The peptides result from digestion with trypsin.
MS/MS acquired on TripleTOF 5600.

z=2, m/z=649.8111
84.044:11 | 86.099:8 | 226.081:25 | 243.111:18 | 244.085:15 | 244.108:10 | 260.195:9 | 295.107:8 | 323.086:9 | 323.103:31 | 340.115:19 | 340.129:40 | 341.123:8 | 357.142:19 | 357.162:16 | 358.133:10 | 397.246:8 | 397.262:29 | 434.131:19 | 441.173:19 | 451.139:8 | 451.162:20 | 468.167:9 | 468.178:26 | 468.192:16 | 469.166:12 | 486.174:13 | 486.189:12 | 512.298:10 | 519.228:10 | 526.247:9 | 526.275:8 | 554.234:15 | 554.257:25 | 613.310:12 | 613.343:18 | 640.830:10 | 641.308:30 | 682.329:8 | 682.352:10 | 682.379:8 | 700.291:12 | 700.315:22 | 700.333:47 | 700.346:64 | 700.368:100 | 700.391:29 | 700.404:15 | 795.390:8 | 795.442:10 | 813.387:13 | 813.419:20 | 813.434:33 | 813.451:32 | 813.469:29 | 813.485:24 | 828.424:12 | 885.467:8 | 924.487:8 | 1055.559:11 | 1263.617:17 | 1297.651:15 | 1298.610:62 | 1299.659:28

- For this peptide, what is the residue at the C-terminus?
  Lysine, symbol K.

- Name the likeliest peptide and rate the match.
  ENNQISTDHLK
Match confidence: 99%

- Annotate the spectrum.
  y2 260.195; y3 397.262; y4 512.298; y5 613.343; y6 700.368; y7 813.451; y9 1055.559; b2 244.085; b3 358.133; b4 486.189; y6-H2O 682.352; y7-H2O 795.442; y8-NH3 924.487; b2-H2O 226.081; b3-H2O 340.129; b3-NH3 341.123; b4-H2O 468.178; b4-NH3 469.166; parent-H2O++ 640.830; parent-NH3++ 641.308; STDH internal 441.173; immonium E-H2O 84.044; immonium L/I 86.099